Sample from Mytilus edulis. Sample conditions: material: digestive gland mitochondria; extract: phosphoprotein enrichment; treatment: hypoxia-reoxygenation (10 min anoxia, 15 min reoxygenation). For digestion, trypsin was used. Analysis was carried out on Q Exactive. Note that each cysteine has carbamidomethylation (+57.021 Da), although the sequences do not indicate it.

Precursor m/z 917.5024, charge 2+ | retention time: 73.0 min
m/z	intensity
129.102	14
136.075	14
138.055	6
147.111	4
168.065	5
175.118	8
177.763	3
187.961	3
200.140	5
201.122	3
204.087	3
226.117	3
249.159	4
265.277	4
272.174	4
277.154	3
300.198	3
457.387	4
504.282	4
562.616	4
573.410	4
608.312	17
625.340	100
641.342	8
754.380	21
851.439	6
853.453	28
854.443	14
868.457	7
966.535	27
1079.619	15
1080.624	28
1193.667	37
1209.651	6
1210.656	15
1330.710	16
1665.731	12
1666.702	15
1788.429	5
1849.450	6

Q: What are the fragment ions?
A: 175.118 is y1 +R | 625.340 is y5 | 754.380 is y6 +E | 853.453 is y7 +V | 966.535 is y8 +L | 1079.619 is y9 +L | 1193.667 is y10 +N | 1330.710 is y11 +H | 504.282 is b4 | 641.342 is b5 +H | 868.457 is b7 +NL | 1080.624 is b9 +LV | 1209.651 is b10 +E | 608.312 is y5-NH3 | 851.439 is b7-NH3 | 226.117 is PQ internal

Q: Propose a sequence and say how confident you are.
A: LKDFHNLLVEPPQQR [firm, 98%]

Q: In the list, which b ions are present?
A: b4, b5, b7, b9 and b10.

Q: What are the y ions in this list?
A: y1, y5, y6, y7, y8, y9, y10 and y11.

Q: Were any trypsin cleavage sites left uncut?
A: Yes, 1: after K2.